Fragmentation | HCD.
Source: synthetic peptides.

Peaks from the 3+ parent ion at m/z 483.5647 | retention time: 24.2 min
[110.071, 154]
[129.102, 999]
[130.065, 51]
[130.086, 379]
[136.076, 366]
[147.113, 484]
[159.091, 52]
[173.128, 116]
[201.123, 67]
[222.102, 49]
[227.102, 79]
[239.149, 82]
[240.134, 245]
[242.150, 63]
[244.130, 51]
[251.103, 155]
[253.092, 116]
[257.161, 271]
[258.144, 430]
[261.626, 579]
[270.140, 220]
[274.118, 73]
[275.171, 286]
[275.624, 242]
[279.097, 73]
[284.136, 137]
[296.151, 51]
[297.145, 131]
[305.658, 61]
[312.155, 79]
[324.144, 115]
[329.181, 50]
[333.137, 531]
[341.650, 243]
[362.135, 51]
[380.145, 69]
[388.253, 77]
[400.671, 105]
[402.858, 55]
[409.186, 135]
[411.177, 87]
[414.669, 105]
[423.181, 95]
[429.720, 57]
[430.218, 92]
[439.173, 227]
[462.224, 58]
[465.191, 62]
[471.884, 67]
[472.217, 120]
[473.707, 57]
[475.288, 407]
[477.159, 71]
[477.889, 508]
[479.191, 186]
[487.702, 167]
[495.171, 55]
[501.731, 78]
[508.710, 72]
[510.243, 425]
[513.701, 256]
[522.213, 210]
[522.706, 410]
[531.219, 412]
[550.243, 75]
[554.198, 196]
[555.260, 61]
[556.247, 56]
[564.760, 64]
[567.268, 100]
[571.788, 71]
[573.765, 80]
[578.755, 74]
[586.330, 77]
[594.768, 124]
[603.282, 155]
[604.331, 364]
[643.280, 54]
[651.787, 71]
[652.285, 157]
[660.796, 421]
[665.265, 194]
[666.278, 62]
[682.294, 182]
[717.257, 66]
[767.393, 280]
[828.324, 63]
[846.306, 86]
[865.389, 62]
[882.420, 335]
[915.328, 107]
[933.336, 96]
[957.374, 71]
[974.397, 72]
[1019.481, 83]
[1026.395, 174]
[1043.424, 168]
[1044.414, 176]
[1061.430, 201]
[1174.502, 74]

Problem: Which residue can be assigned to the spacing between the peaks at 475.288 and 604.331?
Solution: The gap is 129.043, which matches glutamate (E), residue mass 129.043.

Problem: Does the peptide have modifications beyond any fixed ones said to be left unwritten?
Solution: No modification to report.

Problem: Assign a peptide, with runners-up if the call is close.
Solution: {"KDWHDYESIQK": "confident"}

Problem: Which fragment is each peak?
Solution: y1-H2O (129.102), b5-NH3++ (333.137), parent-NH3+++ (477.889), y1 (147.113), y2-NH3 (258.144), y8++ (510.243), y10++ (660.796), b8++ (531.219), b8-NH3++ (522.706), y4 (475.288), y1-NH3 (130.086), Imm-Y (136.076), y5 (604.331), y7 (882.420), y2 (275.171), y6 (767.393), y2-H2O (257.161), b5++ (341.650), b4-NH3++ (275.624), internal DWH (439.173), b8-H2O++ (522.213), b8 (1061.430), internal DWHD (554.198), b5-NH3 (665.265), b7-NH3++ (479.191), b5 (682.294), b8-NH3 (1044.414), b8-H2O (1043.424), b7++ (487.702), y10-NH3++ (652.285), internal DY-CO (251.103), y9++ (603.282), Imm-H (110.071), b4++ (284.136), y9-NH3++ (594.768), internal HD (253.092), internal SI-CO (173.128), internal WH (324.144), b6-NH3++ (414.669), b4 (567.268), b6++ (423.181), y8 (1019.481), b2-NH3 (227.102), y8-NH3++ (501.731), y3 (388.253), b4-NH3 (550.243), b9-H2O++ (578.755), internal DY (279.097), b7 (974.397), b10++ (651.787), b7-NH3 (957.374), internal YES (380.145), internal SI (201.123), b6-NH3 (828.324), internal IQ (242.150), y7-NH3 (865.389), internal DYES (495.171), b10-NH3++ (643.280), Imm-W (159.091), internal YES-H2O (362.135), internal WH-CO (296.151), b2 (244.130), internal SIQ (329.181)

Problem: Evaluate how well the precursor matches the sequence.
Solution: With a calculated m/z of 483.5650, the error comes to -0.6 ppm.

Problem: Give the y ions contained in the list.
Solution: y1, y2, y3, y4, y5, y6, y7, y8, y9 and y10.